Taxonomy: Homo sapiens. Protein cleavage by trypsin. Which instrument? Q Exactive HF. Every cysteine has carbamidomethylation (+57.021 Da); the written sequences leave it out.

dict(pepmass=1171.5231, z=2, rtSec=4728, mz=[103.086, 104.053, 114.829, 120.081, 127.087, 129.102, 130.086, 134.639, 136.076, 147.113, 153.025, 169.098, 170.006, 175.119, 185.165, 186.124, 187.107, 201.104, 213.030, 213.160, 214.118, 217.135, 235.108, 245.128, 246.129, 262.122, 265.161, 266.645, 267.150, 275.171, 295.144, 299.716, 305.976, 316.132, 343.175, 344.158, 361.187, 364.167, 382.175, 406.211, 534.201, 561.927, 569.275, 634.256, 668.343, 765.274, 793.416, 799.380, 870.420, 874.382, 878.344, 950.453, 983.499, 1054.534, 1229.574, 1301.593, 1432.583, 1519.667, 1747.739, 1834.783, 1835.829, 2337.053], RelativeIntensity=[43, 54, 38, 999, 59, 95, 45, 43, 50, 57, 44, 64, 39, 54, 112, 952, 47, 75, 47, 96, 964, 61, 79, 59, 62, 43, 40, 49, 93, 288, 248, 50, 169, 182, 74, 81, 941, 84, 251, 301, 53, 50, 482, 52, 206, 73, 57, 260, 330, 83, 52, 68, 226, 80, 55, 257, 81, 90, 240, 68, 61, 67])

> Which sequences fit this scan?
NVFFSPMSMSCALAMVYMGAK (prob. 0.90)

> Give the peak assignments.
y1: 147.113
y3: 275.171
y4: 406.211
y5: 569.275
y6: 668.343
y7: 799.380
y8: 870.420
y9: 983.499
y10: 1054.534
y12: 1301.593
y14: 1519.667
y16: 1747.739
y16^2: 874.382
y17: 1834.783
b2: 214.118
b3: 361.187
y1-H2O: 129.102
y1-NH3: 130.086
b3-H2O: 343.175
b3-NH3: 344.158
a2: 186.124
int(FS): 235.108
int(FF-CO): 267.150
int(FF): 295.144
int(SPM): 316.132
int(FFS-H2O): 364.167
int(FFS): 382.175
int(PMSMS): 534.201
imm(M): 104.053
imm(F): 120.081
imm(Y): 136.076

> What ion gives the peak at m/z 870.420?
At m/z 870.420 the ion is y8, which denotes the last 8 residues (AMVYMGAK), charge 1+.

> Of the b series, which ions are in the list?
b2 and b3.